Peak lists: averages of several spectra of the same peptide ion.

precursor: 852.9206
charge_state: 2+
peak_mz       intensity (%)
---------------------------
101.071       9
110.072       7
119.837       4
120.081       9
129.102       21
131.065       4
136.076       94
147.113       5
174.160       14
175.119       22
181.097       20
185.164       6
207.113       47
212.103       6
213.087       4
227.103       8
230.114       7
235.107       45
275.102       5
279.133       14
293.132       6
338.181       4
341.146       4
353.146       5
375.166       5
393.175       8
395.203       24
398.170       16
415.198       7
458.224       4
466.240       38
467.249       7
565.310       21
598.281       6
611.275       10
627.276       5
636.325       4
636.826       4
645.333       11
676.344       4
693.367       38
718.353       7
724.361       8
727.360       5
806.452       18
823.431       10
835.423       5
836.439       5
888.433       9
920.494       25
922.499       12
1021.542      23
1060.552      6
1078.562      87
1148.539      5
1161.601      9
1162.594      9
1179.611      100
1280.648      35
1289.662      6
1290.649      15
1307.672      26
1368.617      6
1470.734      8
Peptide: SFYQTGTNIQVAGYR [firm]
Mods: none | Calculated mass: 1703.8267 Da | Share of listed intensity explained: 74% | Bonds covered: 13 of 14 | Residues whose order the peaks leave open: S1-F2
Fragment matches: 175.119 (y1 +R), 338.181 (y2 +Y), 395.203 (y3 +G), 466.240 (y4 +A), 565.310 (y5 +V), 693.367 (y6 +Q), 806.452 (y7 +I), 920.494 (y8 +N), 1021.542 (y9 +T), 1078.562 (y10 +G), 1179.611 (y11 +T), 1307.672 (y12 +Q), 1470.734 (y13 +Y), 235.107 (b2 +SF), 398.170 (b3 +Y), 627.276 (b5 +QT), 676.344 (y6-NH3), 1060.552 (y10-H2O), 1161.601 (y11-H2O), 1162.594 (y11-NH3), 1289.662 (y12-H2O), 1290.649 (y12-NH3), 645.333 (y12-H2O++), 727.360 (y13-NH3++), 207.113 (a2), 212.103 (internal QT-H2O), 230.114 (internal QT), 375.166 (internal YQT-H2O), 393.175 (internal YQT), 101.071 (Q immonium), 120.081 (F immonium), 136.076 (Y immonium), 467.249 (y4 13C)

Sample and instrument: The sample was obtained from Escherichia coli. Precursor fragmentation: HCD.